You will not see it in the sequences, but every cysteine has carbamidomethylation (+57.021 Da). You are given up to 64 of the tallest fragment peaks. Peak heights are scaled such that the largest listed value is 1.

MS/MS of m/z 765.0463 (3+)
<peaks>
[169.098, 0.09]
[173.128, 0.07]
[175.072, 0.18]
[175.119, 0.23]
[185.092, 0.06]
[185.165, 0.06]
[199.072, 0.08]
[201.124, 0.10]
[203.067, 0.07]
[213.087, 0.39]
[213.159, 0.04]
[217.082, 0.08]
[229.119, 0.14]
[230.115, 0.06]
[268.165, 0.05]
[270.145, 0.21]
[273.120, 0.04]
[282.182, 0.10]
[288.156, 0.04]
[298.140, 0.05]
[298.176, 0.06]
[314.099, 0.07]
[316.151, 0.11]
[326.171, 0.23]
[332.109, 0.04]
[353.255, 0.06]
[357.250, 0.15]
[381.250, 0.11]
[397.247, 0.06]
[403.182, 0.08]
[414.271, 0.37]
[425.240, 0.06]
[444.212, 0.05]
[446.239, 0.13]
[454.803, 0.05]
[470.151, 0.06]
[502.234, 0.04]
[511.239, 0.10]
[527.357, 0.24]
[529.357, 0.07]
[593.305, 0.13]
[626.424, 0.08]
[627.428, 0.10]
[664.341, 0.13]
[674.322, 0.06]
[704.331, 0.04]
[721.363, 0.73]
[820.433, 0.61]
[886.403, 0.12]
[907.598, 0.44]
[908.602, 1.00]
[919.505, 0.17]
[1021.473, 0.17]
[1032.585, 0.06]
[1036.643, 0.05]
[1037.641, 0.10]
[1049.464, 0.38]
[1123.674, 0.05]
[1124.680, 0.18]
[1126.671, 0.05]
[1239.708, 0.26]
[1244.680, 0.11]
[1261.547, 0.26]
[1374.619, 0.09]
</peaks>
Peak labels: 721.363: y7 | 820.433: y8 | 1049.464: b10 | 1261.547: b12 | 175.119: y1 | 326.171: internal PDL | 1021.473: a10 | 919.505: y9 | 593.305: y5 | 446.239: y4 | 664.341: y6 | 886.403: b9 | 1244.680: y12 | 316.151: internal TDV | 1374.619: b13 | 425.240: internal PDLV | 230.115: b3 | 1032.585: y10 | 444.212: b5 | 298.140: internal TDV-H2O | 704.331: y7-NH3 | 273.120: y2-NH3
Proposed peptide: GATDVDRNGYPDLVVGAFGVDR (very strong)
Modifications: none; Elemental formula: C99H153N29O34; Theoretical neutral mass: 2292.1135 Da; Backbone bonds with an ion: 12 of 21; From protein: Integrin alpha-V (Itgav, P43406); Taxon: Mus musculus

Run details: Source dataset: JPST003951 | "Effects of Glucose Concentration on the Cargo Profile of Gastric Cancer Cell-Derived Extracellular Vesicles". Source organism: Mus musculus. Sample conditions: strain: GAN-KP gastric cancer cells; material: extracellular vesicles from conditioned medium. Protease used: trypsin. Source instrument: Q Exactive.